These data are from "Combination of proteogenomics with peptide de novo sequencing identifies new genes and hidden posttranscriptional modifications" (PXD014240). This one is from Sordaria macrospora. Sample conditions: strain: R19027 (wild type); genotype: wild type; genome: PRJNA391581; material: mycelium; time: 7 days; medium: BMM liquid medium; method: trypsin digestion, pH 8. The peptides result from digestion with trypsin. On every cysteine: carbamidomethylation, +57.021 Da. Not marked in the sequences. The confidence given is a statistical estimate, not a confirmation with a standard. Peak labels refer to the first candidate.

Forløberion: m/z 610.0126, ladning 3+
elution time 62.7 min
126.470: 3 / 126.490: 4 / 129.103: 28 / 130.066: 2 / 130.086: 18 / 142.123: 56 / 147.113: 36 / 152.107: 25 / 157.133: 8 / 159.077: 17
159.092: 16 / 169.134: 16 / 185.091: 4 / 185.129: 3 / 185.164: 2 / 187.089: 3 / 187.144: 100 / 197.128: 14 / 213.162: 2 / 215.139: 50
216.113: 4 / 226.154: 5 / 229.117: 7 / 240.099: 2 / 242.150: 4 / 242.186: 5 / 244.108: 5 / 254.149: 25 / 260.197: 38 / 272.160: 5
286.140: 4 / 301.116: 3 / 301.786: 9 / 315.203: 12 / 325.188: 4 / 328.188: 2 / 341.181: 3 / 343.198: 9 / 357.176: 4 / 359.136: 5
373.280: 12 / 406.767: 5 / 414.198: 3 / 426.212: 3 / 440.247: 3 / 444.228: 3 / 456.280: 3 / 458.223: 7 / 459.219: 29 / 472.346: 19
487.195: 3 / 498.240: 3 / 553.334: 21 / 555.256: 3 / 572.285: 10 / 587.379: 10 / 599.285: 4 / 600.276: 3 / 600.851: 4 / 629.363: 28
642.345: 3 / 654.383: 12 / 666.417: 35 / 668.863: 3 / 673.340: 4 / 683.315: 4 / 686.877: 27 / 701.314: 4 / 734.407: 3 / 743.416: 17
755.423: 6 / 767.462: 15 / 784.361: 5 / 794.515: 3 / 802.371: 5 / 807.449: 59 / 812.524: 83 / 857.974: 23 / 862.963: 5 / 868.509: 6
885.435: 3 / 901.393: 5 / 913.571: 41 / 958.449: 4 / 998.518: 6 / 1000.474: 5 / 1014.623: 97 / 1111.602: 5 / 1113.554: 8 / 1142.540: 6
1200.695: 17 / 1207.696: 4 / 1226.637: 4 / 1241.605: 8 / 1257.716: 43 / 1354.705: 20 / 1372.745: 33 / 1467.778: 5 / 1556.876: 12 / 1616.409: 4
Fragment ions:
  147.113 y1
  260.197 y2
  373.280 y3
  187.144 y3²⁺
  472.346 y4
  587.379 y5
  812.524 y7
  406.767 y7²⁺
  913.571 y8
  1014.623 y9
  1200.695 y10
  600.851 y10²⁺
  1257.716 y11
  629.363 y11²⁺
  1372.745 y12
  686.877 y12²⁺
  743.416 y13²⁺
  1556.876 y14
  807.449 y15²⁺
  857.974 y16²⁺
  215.139 b2
  272.160 b3
  343.198 b4
  456.280 b5
  1113.554 b11
  129.103 y1-H2O
  130.086 y1-NH3
  242.186 y2-H2O
  794.515 y7-H2O
  734.407 y13-H2O²⁺
  197.128 b2-H2O
  254.149 b3-H2O
  325.188 b4-H2O
  315.203 a4
  157.133 internal AL-CO
  159.077 internal TG
  185.129 internal AL
  185.164 internal VI-CO
  213.162 internal VI
  216.113 internal GW-CO
  226.154 internal PK
  229.117 internal LN(+0.98)
  242.150 internal GAL
  244.108 internal GW
  286.140 internal LN(+0.98)G
  328.188 internal DVI
  341.181 internal PKD
  357.176 internal GALN(+0.98)
  359.136 internal N(+0.98)GW
  440.247 internal PKDV
  553.334 internal PKDVI
  666.417 internal PKDVIL
  159.092 Imm-W
Call: LTGALN(+0.98)GWTTPKDVILK (99%)
Monoisotopic mass: 1827.0142 Da
Mass error: +1.0 ppm
Bonds covered: 16 of 16
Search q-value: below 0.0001
From protein: Aconitate hydratase, mitochondrial (SMACR_03518, A0A8S9A201)
Order not fixed by the main ion series: none